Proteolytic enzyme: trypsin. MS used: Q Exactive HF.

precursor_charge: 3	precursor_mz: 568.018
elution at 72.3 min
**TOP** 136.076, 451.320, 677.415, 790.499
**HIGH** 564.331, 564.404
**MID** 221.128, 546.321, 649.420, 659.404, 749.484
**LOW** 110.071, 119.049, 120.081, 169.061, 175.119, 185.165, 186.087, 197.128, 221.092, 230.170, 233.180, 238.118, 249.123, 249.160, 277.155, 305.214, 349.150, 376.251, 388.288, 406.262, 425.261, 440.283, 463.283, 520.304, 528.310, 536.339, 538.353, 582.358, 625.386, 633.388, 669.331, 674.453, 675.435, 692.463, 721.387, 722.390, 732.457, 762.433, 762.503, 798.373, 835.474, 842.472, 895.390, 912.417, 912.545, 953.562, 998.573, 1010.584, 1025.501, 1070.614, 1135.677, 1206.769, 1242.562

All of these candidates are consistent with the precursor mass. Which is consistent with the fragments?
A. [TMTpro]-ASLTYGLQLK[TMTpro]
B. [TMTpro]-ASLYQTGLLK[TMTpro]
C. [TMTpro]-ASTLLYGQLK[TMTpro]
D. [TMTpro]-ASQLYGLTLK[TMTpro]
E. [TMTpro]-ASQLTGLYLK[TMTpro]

The answer is C. Matched b and y ions per candidate: 7 for A, 4 for B, 12 for C, 4 for D and 4 for E.

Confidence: 0.99
Peak annotations:
m/z 451.320: y1
m/z 564.404: y2
m/z 692.463: y3
m/z 749.484: y4
m/z 912.545: y5
m/z 376.251: b1
m/z 463.283: b2
m/z 564.331: b3
m/z 677.415: b4
m/z 790.499: b5
m/z 953.562: b6
m/z 1010.584: b7
m/z 674.453: y3-H2O
m/z 675.435: y3-NH3
m/z 732.457: y4-NH3
m/z 546.321: b3-H2O
m/z 659.404: b4-H2O
m/z 536.339: a3
m/z 649.420: a4
m/z 762.503: a5
m/z 186.087: int. GQ
m/z 221.092: int. YG
m/z 249.160: int. LY-CO
m/z 277.155: int. LY
m/z 349.150: int. YGQ
m/z 136.076: imm. Y
m/z 305.214: cleaved tag